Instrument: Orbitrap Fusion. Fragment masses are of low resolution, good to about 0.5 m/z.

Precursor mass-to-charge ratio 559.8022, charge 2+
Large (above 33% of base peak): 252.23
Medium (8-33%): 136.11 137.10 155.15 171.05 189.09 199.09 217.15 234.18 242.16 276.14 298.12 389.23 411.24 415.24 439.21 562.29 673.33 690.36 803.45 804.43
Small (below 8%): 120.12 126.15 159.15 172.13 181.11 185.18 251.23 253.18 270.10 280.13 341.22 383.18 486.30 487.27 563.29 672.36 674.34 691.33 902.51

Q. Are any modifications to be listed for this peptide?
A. Modified: yes (a heavy SILAC label on K9).

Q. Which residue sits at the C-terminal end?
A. Lysine, i.e. K.

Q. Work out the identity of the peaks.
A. [(120.12, "imm. F"), (136.11, "imm. Y"), (137.10, "y1-H2O"), (155.15, "y1"), (189.09, "a2"), (199.09, "b2-H2O"), (217.15, "b2"), (234.18, "y2-H2O"), (252.23, "y2"), (298.12, "b3-H2O"), (411.24, "b4-H2O"), (415.24, "y3"), (486.30, "y8-H2O(2+)"), (562.29, "y4"), (563.29, "y4 iso1"), (672.36, "y5-H2O"), (673.33, "y5-NH3"), (674.34, "y5-NH3 iso1"), (690.36, "y5"), (691.33, "y5 iso1"), (803.45, "y6"), (804.43, "y6 iso1"), (902.51, "y7")]

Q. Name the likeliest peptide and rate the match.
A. ESVLQFYPK(+8)
Confidence: 99%

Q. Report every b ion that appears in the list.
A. b2.

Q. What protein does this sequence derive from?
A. SUMO-activating enzyme subunit 2 (UBA2, Q9UBT2), residues 78 to 86.

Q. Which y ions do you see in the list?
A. y1, y2, y3, y4, y5, y6 and y7.

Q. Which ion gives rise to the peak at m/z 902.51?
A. The annotation at m/z 902.51 is y7, which stands for the last 7 residues (VLQFYPK), charge 1+.